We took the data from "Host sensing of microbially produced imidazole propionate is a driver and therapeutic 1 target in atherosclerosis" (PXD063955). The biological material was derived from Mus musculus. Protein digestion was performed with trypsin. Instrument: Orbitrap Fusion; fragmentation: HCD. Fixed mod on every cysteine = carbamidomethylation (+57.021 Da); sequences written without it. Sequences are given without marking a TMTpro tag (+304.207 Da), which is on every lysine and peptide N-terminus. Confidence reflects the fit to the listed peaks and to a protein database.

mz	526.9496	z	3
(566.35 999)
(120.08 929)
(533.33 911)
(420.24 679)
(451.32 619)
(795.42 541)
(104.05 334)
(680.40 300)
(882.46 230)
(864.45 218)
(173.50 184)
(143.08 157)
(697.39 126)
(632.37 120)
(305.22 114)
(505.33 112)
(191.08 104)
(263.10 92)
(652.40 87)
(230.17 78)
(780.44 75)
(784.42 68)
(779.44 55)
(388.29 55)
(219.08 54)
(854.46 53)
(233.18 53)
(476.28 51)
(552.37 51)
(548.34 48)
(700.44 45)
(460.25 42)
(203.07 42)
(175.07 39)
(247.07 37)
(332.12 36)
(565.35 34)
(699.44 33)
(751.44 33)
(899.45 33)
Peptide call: DLFDSMDK, confident, 99%
Formula: C57[13C]14H113N11[15N]4O22S
Monoisotopic mass: 1577.8256 Da
Mass error: +0.8 ppm
Share of listed intensity explained: 86%
Backbone bonds with an ion: 7 of 7
From protein: Ubiquitin carboxyl-terminal hydrolase 14 (Usp14, Q9JMA1)
Position in protein: 158-165
Protein's organism: Mus musculus
Order taken from the database: none
Peaks accounted for:
451.32: y1
566.35: y2
697.39: y3
784.42: y4
899.45: y5
420.24: b1
533.33: b2
680.40: b3
795.42: b4
882.46: b5
548.34: y2-H2O
864.45: b5-H2O
505.33: a2
652.40: a3
854.46: a5
175.07: internal DS-CO
191.08: internal SM-CO
203.07: internal DS
219.08: internal SM
247.07: internal MD
263.10: internal FD
104.05: imm. M
120.08: imm. F
305.22: tag ion